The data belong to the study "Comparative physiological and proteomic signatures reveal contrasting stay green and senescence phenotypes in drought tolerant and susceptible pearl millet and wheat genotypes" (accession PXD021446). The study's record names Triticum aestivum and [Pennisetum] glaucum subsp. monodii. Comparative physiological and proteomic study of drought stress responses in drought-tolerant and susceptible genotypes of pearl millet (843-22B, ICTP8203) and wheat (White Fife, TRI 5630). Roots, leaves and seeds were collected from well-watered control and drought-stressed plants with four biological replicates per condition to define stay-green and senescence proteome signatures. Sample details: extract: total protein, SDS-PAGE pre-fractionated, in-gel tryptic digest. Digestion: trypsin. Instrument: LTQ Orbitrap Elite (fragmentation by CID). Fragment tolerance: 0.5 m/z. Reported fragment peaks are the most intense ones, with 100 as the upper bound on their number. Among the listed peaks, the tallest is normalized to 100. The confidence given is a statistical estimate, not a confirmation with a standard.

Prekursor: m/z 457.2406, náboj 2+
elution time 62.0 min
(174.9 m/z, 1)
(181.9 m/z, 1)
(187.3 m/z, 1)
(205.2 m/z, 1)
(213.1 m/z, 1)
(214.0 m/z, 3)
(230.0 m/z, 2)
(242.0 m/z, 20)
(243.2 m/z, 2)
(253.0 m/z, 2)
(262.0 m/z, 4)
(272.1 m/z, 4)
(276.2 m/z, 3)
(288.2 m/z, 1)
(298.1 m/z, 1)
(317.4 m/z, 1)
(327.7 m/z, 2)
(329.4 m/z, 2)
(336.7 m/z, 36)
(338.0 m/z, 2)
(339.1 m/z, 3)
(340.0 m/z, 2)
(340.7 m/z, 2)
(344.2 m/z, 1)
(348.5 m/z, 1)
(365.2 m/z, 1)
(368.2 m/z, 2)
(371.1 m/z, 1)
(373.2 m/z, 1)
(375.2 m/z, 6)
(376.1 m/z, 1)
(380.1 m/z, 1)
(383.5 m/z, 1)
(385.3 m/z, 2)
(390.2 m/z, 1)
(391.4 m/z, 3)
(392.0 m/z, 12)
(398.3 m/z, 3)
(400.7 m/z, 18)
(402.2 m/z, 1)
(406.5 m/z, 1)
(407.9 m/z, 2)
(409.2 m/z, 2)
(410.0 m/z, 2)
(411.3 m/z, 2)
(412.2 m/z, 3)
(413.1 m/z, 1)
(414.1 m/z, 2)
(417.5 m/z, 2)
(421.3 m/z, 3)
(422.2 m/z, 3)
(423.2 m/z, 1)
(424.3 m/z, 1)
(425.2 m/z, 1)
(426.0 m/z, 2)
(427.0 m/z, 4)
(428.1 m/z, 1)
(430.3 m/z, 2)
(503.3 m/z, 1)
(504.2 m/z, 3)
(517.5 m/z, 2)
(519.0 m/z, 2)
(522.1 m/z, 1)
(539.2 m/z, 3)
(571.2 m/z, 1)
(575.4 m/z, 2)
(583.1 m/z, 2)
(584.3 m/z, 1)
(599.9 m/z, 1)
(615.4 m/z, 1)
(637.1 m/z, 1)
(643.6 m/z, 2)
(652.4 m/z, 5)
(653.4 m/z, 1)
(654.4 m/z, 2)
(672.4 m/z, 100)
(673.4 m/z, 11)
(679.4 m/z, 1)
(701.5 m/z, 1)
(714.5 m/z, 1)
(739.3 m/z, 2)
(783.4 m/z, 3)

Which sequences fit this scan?
1. [+42.0106]-AQPAELSR, probability 0.99

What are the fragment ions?
214.0 a2, 242.0 b2, 262.0 y2, 336.7 y6 2+, 339.1 b3, 375.2 y3, 376.1 y3 isotope, 392.0 b4-H2O or y7-H2O 2+, 400.7 y7 2+, 504.2 y4, 539.2 b5, 575.4 y5, 652.4 b6, 653.4 b6 isotope, 654.4 y6-H2O, 672.4 y6, 673.4 y6 isotope, 783.4 y7-NH3

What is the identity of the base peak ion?
At m/z 672.4: y6, corresponding to the last 6 residues (PAELSR), charge 1+.

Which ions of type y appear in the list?
y2, y3, y4, y5, y6 and y7.